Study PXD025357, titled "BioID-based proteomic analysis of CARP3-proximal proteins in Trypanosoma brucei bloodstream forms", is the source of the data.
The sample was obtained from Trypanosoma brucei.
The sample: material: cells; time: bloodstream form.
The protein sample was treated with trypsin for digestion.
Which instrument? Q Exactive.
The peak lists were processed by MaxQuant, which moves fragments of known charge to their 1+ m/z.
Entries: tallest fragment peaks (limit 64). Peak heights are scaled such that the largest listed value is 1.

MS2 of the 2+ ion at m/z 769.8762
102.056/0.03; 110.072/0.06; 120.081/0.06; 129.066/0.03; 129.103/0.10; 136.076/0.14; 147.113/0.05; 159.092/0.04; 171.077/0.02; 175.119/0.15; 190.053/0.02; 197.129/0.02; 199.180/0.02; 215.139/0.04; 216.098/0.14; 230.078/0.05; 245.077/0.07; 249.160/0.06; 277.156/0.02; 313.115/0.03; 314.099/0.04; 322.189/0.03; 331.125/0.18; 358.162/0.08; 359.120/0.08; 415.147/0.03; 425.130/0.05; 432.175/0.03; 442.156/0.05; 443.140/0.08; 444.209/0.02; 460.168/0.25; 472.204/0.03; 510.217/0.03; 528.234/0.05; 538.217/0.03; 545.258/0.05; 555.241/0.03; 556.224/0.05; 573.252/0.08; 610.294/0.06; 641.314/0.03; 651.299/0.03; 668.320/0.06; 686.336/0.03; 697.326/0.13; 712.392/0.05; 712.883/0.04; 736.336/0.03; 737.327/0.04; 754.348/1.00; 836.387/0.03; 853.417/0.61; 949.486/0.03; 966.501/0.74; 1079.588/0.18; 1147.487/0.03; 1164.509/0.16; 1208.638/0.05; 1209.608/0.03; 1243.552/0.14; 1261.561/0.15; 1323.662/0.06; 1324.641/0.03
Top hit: TNDEILVGSSNSFR, probability 0.99
PTMs: none
Monoisotopic mass: 1537.7372 Da
Mass error: +0.4 ppm
Cleavages seen: 10 of 13
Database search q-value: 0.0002
Order not shown by the fragments: T1-N2, S10-S12
Assigned peaks:
102.056/0.03 = imm. E; 110.072/0.06 = ?; 120.081/0.06 = imm. F; 129.066/0.03 = ?; 129.103/0.10 = ?; 136.076/0.14 = ?; 147.113/0.05 = ?; 159.092/0.04 = ?; 171.077/0.02 = ?; 175.119/0.15 = y1; 190.053/0.02 = ?; 197.129/0.02 = ?; 199.180/0.02 = ?; 215.139/0.04 = ?; 216.098/0.14 = b2; 230.078/0.05 = int ND; 245.077/0.07 = int DE; 249.160/0.06 = ?; 277.156/0.02 = ?; 313.115/0.03 = b3-H2O; 314.099/0.04 = b3-NH3; 322.189/0.03 = y2; 331.125/0.18 = b3; 358.162/0.08 = int DEI; 359.120/0.08 = int NDE; 415.147/0.03 = ?; 425.130/0.05 = ?; 432.175/0.03 = a4; 442.156/0.05 = b4-H2O; 443.140/0.08 = b4-NH3; 444.209/0.02 = ?; 460.168/0.25 = b4; 472.204/0.03 = int NDEI; 510.217/0.03 = ?; 528.234/0.05 = ?; 538.217/0.03 = ?; 545.258/0.05 = a5; 555.241/0.03 = b5-H2O; 556.224/0.05 = b5-NH3; 573.252/0.08 = b5; 610.294/0.06 = y5; 641.314/0.03 = ?; 651.299/0.03 = ?; 668.320/0.06 = b6-H2O; 686.336/0.03 = b6; 697.326/0.13 = y6; 712.392/0.05 = ?; 712.883/0.04 = ?; 736.336/0.03 = y7-H2O; 737.327/0.04 = y7-NH3; 754.348/1.00 = y7; 836.387/0.03 = y8-NH3; 853.417/0.61 = y8; 949.486/0.03 = ?; 966.501/0.74 = y9; 1079.588/0.18 = y10; 1147.487/0.03 = ?; 1164.509/0.16 = ?; 1208.638/0.05 = y11; 1209.608/0.03 = ?; 1243.552/0.14 = ?; 1261.561/0.15 = ?; 1323.662/0.06 = y12; 1324.641/0.03 = ?